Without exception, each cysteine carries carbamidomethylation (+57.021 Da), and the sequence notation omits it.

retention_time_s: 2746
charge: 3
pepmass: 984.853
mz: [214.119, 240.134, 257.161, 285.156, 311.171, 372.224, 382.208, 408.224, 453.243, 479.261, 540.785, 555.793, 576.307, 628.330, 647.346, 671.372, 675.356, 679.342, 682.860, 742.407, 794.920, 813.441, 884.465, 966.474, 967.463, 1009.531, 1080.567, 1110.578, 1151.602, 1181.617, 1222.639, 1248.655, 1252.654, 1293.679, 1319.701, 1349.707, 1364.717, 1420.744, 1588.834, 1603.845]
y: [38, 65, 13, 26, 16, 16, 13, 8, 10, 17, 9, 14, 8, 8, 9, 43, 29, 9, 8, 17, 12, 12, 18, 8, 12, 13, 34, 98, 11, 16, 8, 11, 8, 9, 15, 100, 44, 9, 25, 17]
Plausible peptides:
- AAAAPVSESKPAAAAAPAAPAAPEAAAPTTPQK 99%
Formula: C129H210N36O43
Theoretical neutral mass: 2951.5352 Da
Explained intensity: 93%
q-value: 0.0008
Protein: Uncharacterized protein (Esi_0311_0009, D7FWQ9)
Protein's organism: Ectocarpus siliculosus
Residues whose order the peaks leave open: V6-P11, P17-A18, P23-A25, P28-T30, P31-K33
Annotation:
- 372.224: y3+
- 671.372: y6+
- 742.407: y7+
- 813.441: y8+
- 1110.578: y11+
- 555.793: y11++
- 1181.617: y12+
- 1252.654: y13+
- 1349.707: y14+
- 675.356: y14++
- 1420.744: y15+
- 1588.834: y17+
- 794.920: y17++
- 214.119: b3+
- 285.156: b4+
- 382.208: b5+
- 1009.531: b11+
- 1080.567: b12+
- 540.785: b12++
- 1151.602: b13+
- 576.307: b13++
- 1222.639: b14+
- 1293.679: b15+
- 647.346: b15++
- 1364.717: b16+
- 682.860: b16++
- 1603.845: b19+
- 257.161: y2-H2O+
- 679.342: b8-H2O+
- 240.134: int(AAP)
- 311.171: int(AAAP)
- 408.224: int(PAAPA)
- 453.243: int(PAAAAA)
- 479.261: int(PAAPAA)
- 628.330: int(PVSESK)

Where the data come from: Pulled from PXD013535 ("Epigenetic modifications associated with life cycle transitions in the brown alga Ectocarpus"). The sample was obtained from Ectocarpus siliculosus. The sample: strain: Ec32; material: histones from isolated nuclei; extract: acid-extracted histones, SDS-PAGE gel band, protease digest. Digestion protease: trypsin. MS/MS on Q Exactive HF-X, fragmentation by HCD.